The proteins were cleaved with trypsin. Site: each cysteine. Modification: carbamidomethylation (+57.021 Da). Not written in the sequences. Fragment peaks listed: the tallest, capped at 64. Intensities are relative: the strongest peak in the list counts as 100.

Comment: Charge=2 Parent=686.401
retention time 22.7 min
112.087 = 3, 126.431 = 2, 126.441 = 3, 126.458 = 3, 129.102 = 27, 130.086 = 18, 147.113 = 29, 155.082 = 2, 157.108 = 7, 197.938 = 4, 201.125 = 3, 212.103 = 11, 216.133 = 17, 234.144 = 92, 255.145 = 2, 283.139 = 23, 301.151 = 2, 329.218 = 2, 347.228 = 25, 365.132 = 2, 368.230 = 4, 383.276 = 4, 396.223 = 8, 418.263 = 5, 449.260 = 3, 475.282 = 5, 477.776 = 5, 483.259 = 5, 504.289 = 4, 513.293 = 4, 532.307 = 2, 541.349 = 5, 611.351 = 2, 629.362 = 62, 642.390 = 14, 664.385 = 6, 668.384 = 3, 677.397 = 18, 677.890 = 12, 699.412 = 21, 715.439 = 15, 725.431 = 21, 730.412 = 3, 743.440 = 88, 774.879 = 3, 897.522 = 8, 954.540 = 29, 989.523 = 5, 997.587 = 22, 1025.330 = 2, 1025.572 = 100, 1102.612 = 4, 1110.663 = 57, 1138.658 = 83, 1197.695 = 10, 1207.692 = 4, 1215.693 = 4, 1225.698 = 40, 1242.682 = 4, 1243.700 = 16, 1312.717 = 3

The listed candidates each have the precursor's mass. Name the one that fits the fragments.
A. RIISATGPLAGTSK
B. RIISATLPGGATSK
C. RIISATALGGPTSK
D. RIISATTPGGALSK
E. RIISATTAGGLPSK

D
Matched b and y ion counts: 12 for A, 11 for B, 11 for C, 23 for D and 13 for E.

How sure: 99%
Peak assignments: R-NH3 immonium 112.09, y(1)-H2O 129.10, y(1)-NH3 130.09, y(1) 147.11, int PG 155.08, int IS 201.13, int PGG 212.10, y(2)-H2O 216.13, y(2) 234.14, int PGGA 283.14, y(3)-H2O 329.22, y(3) 347.23, b(3) 383.28, int PGGAL 396.22, y(4) 418.26, b(9) 2+ 449.26, y(5) 475.28, b(10) 2+ 477.78, int PGGALS 483.26, b(11)-H2O 2+ 504.29, b(11) 2+ 513.29, y(6) 532.31, b(5) 541.35, y(7)-H2O 611.35, y(7) 629.36, b(6) 642.39, prec-H2O 2+ 677.40, prec-NH3 2+ 677.89, b(7)-H2O 725.43, y(8) 730.41, b(7) 743.44, b(9) 897.52, b(10) 954.54, y(11) 989.52, b(11) 1025.57, y(12) 1102.61, a(12) 1110.66, b(12) 1138.66, y(13)-H2O 1197.70, b(13)-H2O 1207.69, y(13) 1215.69, b(13) 1225.70